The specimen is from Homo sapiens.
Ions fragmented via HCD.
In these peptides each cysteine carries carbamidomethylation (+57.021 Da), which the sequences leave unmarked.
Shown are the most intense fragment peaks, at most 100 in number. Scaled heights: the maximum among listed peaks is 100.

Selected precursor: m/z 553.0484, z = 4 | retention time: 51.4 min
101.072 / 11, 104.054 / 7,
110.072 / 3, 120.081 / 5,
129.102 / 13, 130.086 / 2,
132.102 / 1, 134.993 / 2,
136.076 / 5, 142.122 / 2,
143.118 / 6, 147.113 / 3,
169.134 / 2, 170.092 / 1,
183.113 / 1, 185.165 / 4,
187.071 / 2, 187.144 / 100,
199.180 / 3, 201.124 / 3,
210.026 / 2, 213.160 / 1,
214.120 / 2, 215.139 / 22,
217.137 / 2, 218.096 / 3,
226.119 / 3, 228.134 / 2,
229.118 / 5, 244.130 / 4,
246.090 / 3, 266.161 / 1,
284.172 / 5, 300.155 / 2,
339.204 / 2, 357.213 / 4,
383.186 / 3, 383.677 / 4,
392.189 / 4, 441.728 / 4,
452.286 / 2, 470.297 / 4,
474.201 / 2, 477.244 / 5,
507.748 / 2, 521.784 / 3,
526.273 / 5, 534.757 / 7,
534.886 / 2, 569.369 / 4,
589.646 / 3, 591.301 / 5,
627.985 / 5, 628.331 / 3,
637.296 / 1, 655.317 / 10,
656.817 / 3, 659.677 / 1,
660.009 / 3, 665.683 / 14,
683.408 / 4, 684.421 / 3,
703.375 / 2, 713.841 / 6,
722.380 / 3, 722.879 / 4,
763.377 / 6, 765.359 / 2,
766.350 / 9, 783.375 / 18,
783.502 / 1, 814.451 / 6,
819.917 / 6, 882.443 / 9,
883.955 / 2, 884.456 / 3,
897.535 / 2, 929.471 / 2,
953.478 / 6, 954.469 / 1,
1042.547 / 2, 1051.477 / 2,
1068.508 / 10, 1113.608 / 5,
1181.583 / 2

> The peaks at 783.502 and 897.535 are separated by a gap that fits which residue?
Peak-to-peak difference 114.033; matches asparagine (N), residue mass 114.043.

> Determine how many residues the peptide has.
19 amino acid residues.

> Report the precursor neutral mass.
2208.164 Da, from (m/z − 1.00728) × 4.

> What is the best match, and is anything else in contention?
#1 TLLDKLVNMLDAVQENQHK [confident, 99%]

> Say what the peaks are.
147.113 -> y1 +K | 284.172 -> y2 +H | 526.273 -> y4 +NQ | 655.317 -> y5 +E | 783.375 -> y6 +Q | 392.189 -> y6 2+ | 882.443 -> y7 +V | 441.728 -> y7 2+ | 953.478 -> y8 +A | 477.244 -> y8 2+ | 1068.508 -> y9 +D | 534.757 -> y9 2+ | 1181.583 -> y10 +L | 591.301 -> y10 2+ | 656.817 -> y11 2+ +M | 713.841 -> y12 2+ +N | 763.377 -> y13 2+ +V | 819.917 -> y14 2+ +L | 589.646 -> y15 3+ +K | 627.985 -> y16 3+ +D | 665.683 -> y17 3+ +L | 703.375 -> y18 3+ +L | 215.139 -> b2 +TL | 783.502 -> b7 | 897.535 -> b8 +N | 129.102 -> y1-H2O | 130.086 -> y1-NH3 | 266.161 -> y2-H2O | 765.359 -> y6-H2O | 766.350 -> y6-NH3 | 383.186 -> y6-H2O 2+ | 383.677 -> y6-NH3 2+ | 1051.477 -> y9-NH3 | 187.144 -> a2 | 185.165 -> internal LV-CO | 187.071 -> internal DA | 201.124 -> internal LD-CO | 213.160 -> internal LV | 214.120 -> internal VN | 218.096 -> internal NM-CO | 228.134 -> internal VQ | 229.118 -> internal LD | 244.130 -> internal DK | 246.090 -> internal NM | 300.155 -> internal LDA | 357.213 -> internal LDK | 470.297 -> internal LLDK | 474.201 -> internal NMLD | 101.072 -> imm Q | 104.054 -> imm M | 110.072 -> imm H

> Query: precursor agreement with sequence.
By calculation the m/z is 553.0466, which means an error of +3.3 ppm.

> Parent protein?
Caveolae-associated protein 2 (CAVIN2, O95810), residues 60 to 78.

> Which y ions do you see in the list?
y1, y2, y4, y5, y6, y7, y8, y9, y10, y11, y12, y13, y14, y15, y16, y17 and y18.